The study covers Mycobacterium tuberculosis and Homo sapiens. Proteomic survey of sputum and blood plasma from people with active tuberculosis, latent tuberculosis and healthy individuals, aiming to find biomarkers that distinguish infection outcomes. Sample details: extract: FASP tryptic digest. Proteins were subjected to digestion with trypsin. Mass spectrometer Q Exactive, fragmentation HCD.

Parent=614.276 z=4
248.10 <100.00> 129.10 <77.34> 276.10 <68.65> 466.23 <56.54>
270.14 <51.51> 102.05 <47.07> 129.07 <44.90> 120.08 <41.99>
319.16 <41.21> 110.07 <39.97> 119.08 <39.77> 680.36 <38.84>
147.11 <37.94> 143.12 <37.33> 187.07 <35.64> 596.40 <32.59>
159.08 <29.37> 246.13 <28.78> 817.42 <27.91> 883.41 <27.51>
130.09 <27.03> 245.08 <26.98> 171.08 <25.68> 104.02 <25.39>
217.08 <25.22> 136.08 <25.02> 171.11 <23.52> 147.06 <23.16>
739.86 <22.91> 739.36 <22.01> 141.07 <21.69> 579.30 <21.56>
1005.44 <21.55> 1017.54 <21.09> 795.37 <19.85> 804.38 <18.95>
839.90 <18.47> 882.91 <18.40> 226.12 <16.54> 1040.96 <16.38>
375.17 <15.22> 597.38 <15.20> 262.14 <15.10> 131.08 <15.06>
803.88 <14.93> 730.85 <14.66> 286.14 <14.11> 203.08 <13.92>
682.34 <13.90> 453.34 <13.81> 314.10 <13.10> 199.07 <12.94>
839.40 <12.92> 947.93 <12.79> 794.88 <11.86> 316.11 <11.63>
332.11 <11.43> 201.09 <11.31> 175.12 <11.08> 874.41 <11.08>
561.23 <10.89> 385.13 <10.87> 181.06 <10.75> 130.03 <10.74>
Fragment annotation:
| m/z | ion |
|---|---|
| 147.11 | y1 +K |
| 262.14 | y2 +D |
| 319.16 | y3 +G |
| 466.23 | y4 +F |
| 579.30 | y5 +L |
| 680.36 | y6 +T |
| 817.42 | y7 +H |
| 1017.54 | y9 +SL |
| 682.34 | y12++ +CDK |
| 739.36 | y13++ +N |
| 803.88 | y14++ +E |
| 839.40 | y15++ +A |
| 882.91 | y16++ +S |
| 276.10 | b2 +TC[Propionamide] |
| 375.17 | b3 +V |
| 561.23 | b5 +AD |
| 129.10 | y1-H2O |
| 130.09 | y1-NH3 |
| 730.85 | y13-NH3++ |
| 794.88 | y14-H2O++ |
| 795.37 | y14-NH3++ |
| 874.41 | y16-NH3++ |
| 248.10 | a2 |
| 131.08 | internal-SA-CO |
| 141.07 | internal-SA-H2O |
| 143.12 | internal-VA-CO |
| 159.08 | internal-SA |
| 171.11 | internal-VA |
| 187.07 | internal-AD |
| 199.07 | internal-ES-H2O |
| 201.09 | internal-AE |
| 217.08 | internal-ES |
| 245.08 | internal-DE |
| 286.14 | internal-VAD |
| 314.10 | internal-DES-H2O |
| 316.11 | internal-ADE |
| 332.11 | internal-DES |
| 102.05 | immonium E |
| 110.07 | immonium H |
| 120.08 | immonium F |
| 739.86 | y13++ 13C |
| 804.38 | y14++ 13C |
| 839.90 | y15++ 13C |
| 883.41 | y16++ 13C |
Sequence: TC[Propionamide]VADESAENCDKSLHTLFGDK 75%; something else 25%
Precursor neutral mass: 2453.075 Da